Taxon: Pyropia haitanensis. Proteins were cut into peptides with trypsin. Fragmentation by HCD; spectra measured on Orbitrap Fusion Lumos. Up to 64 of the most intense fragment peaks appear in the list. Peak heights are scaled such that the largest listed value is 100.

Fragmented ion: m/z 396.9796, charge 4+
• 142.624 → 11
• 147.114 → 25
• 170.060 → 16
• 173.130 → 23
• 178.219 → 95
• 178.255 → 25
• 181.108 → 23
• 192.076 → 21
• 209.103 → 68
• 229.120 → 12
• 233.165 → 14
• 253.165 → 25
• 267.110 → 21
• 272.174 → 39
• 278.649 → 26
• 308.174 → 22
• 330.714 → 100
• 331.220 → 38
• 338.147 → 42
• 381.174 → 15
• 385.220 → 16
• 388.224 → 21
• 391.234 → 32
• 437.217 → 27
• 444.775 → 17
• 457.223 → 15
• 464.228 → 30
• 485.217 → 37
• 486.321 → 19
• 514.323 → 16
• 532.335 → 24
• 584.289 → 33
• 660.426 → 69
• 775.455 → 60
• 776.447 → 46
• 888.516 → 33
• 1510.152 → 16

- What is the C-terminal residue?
  K, lysine.

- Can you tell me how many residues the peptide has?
  13 residues in total.

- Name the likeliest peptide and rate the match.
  {"VAHEFILDLRPFK": "very high, 99%"}

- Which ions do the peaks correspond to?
  y1 147.114
y3 391.234
y5 660.426
y5^2 330.714
y6 775.455
y6^2 388.224
y7 888.516
y7^2 444.775
b3 308.174
b4 437.217
b5 584.289
int(AHE) 338.147
int(DLR) 385.220
int(AHEF) 485.217

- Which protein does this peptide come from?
  Uncharacterized protein (I4F81_010392, A0ACC3CCR9, Pyropia yezoensis), residues 854 to 866.

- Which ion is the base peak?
  The ion at m/z 330.714 is y5^2, corresponding to the last 5 residues (LRPFK), charge 2+.